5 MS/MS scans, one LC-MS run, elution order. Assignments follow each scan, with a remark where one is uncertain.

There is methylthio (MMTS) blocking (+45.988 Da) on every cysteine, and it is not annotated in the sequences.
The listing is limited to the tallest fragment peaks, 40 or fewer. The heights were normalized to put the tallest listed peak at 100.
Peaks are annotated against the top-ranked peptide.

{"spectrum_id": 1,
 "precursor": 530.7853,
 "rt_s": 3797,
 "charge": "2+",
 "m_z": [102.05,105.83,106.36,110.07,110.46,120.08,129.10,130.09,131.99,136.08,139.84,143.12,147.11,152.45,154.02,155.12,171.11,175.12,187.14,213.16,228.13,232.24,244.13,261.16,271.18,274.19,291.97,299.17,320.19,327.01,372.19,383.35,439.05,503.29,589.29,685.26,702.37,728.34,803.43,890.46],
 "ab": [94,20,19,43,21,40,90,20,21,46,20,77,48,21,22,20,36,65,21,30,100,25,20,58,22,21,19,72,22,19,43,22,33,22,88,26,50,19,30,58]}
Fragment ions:
175.12 y1
274.19 y2
589.29 y5
702.37 y6
803.43 y7
890.46 y8
171.11 b2
143.12 a2
102.05 imm E
Proposed peptide: GLSTIGEEVR (strong)
Mods: none; Mass error: +0.0 ppm; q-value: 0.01

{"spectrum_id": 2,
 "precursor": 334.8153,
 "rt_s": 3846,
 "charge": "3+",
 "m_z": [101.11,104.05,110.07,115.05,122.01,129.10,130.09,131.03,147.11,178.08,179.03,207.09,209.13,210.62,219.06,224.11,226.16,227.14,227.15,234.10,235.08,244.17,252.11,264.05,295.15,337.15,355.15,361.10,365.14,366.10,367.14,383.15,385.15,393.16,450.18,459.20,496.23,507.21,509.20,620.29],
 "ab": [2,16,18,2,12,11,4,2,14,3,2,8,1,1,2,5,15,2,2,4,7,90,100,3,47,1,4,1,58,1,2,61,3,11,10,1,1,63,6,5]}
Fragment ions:
147.11 y1
244.17 y2
393.16 y3
450.18 y4
507.21 y5
620.29 y6
252.11 b2
383.15 b3
496.23 b4
129.10 y1-18
130.09 y1-17
226.16 y2-18
227.14 y2-17
234.10 b2-18
235.08 b2-17
365.14 b3-18
224.11 a2
355.15 a3
115.05 int. GG
264.05 int. GGC
361.10 int. GGCP
101.11 imm K
104.05 imm M
110.07 imm H
Proposed peptide: HNMLGGCPK (very strong)
Mods: only the fixed ones; Mass error: -0.4 ppm; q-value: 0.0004

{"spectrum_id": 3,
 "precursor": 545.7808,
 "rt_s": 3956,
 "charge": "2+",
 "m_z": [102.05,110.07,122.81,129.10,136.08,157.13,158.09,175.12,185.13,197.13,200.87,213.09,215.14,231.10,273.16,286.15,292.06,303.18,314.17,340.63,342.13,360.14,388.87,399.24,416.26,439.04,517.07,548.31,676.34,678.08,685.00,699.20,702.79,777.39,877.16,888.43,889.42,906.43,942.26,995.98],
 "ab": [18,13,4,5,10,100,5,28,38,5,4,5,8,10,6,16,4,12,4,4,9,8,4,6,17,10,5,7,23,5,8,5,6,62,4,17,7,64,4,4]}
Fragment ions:
175.12 y1
303.18 y2
416.26 y3
676.34 y5
777.39 y6
906.43 y7
185.13 b2
314.17 b3
158.09 y1-17
286.15 y2-17
888.43 y7-18
889.42 y7-17
157.13 a2
213.09 int. ET-18
231.10 int. ET
342.13 int. ETE-18
360.14 int. ETE
102.05 imm E
Proposed peptide: ALETEMLQR (very strong)
Mods: none; Mass error: -1.6 ppm; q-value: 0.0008

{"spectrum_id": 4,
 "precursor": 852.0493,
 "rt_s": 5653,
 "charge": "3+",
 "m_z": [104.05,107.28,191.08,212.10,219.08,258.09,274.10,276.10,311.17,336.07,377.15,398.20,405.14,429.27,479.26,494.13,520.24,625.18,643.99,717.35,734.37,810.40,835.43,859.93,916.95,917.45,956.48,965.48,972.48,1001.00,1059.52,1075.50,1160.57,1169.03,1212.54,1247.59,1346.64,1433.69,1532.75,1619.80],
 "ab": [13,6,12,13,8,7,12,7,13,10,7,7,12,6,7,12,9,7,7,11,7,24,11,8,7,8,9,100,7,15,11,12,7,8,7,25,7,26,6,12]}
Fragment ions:
520.24 y6
734.37 y8
835.43 y9
972.48 y10
1059.52 y11
1160.57 y12
1247.59 y13
1433.69 y15
717.35 y15^2+
1532.75 y16
1619.80 y17
810.40 y17^2+
859.93 y18^2+
916.95 y19^2+
965.48 y20^2+
1001.00 y21^2+
1075.50 y22^2+
219.08 b2
276.10 b3
405.14 b4
625.18 b6
956.48 y20-18^2+
258.09 b3-18
191.08 a2
377.15 a4
212.10 int. PN
274.10 int. SGE
311.17 int. PNV
336.07 int. GEC
398.20 int. PNVS
104.05 imm M
917.45 y19^2+ M+1
Proposed peptide: MSGECAPNVSVSVSTSHTTISGGGSR (very strong)
Mods: only the fixed ones; Mass error: +0.1 ppm; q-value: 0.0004

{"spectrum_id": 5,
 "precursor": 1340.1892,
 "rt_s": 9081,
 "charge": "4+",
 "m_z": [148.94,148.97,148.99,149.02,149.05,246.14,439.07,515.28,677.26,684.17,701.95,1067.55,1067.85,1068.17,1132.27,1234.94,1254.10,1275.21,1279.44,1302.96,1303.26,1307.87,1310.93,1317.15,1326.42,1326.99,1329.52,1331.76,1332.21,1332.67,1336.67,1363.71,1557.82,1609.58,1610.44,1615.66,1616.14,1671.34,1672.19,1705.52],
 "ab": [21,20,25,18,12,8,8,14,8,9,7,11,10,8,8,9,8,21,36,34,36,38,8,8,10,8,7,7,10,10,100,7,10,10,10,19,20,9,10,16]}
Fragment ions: no assignments
Proposed peptide: not identified

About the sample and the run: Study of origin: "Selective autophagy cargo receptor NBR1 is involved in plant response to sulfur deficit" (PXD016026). The sample was sourced from Arabidopsis thaliana. Tandem affinity purification from shoots or roots; acetone precipitation, TCEP reduction, MMTS blocking, trypsin digestion; nanoAcquity UPLC, 180 min gradient, LTQ Orbitrap Velos, data-dependent MS2, m/z 300-2000. Sample conditions: treatment: sulfur sufficient. Digestion enzyme: trypsin. Instrument: LTQ Orbitrap Velos; fragmentation: HCD.